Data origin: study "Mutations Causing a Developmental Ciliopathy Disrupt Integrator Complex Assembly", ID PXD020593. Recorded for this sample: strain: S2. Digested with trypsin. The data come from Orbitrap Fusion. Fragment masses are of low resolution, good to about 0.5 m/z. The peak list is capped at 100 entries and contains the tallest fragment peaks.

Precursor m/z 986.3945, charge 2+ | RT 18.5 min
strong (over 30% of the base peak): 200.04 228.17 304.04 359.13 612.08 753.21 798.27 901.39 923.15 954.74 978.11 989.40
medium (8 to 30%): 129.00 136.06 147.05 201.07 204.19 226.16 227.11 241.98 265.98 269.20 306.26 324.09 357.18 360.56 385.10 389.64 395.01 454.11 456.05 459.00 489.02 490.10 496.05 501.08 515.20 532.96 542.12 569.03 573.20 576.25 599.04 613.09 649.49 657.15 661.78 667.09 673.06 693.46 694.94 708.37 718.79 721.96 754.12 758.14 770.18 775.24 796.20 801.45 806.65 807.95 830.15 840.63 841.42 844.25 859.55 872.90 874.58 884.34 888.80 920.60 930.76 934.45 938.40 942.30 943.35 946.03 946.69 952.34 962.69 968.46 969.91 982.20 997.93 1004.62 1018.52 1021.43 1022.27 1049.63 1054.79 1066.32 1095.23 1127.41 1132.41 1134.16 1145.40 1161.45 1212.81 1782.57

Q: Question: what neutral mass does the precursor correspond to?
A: The value is 1970.774 Da, the product of (m/z − 1.00728) and 2.

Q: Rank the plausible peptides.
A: NIMLDC(cam)GM(ox)HMGYNDER
Certainty: 0.99

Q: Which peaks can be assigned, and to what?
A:
136.06,imm. Y
200.04,a2
228.17,b2
304.04,y2
359.13,b3
454.11,b4-H2O
515.20,y4-H2O
532.96,y4
693.46,y11^2
753.21,y6
798.27,y13-H2O^2
872.90,y14^2
884.34,y7
1021.43,y8

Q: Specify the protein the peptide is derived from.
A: Integrator complex subunit 11 (IntS11, Q9VAH9, Drosophila melanogaster), residues 28 to 43.

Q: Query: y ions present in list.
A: y2, y4, y6, y7, y8, y11 and y14.

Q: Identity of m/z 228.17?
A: The ion b2 gives the peak at m/z 228.17; it corresponds to the first 2 residues (NI), charge 1+.

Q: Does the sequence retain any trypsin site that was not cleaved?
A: It has none.